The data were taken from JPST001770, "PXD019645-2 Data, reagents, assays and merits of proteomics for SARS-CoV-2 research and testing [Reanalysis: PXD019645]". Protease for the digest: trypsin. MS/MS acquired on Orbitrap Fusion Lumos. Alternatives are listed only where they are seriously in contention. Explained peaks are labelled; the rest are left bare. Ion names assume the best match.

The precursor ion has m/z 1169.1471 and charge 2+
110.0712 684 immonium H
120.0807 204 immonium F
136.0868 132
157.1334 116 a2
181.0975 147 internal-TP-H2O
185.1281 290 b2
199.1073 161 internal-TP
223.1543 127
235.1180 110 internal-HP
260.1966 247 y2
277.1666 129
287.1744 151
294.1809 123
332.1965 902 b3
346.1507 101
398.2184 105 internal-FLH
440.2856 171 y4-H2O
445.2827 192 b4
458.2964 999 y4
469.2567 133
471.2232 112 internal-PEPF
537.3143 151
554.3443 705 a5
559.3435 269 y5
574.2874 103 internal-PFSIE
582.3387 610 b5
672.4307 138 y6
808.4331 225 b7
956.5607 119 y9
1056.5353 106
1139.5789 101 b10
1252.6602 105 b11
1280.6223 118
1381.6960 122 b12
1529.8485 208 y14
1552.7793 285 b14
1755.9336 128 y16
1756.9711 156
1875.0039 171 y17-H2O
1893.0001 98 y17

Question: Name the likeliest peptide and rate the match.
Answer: AIFLHPEPFSIENGLLTPTLK (prob. 99%)

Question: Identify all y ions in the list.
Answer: y2, y4, y5, y6, y9, y14, y16 and y17.

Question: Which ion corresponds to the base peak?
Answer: m/z 458.2964 is labelled y4, which refers to the last 4 residues (PTLK), charge 1+.

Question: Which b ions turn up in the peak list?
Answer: b2, b3, b4, b5, b7, b10, b11, b12 and b14.

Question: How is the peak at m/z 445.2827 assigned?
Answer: Peak m/z 445.2827 -> b4: the first 4 residues (AIFL), charge 1+.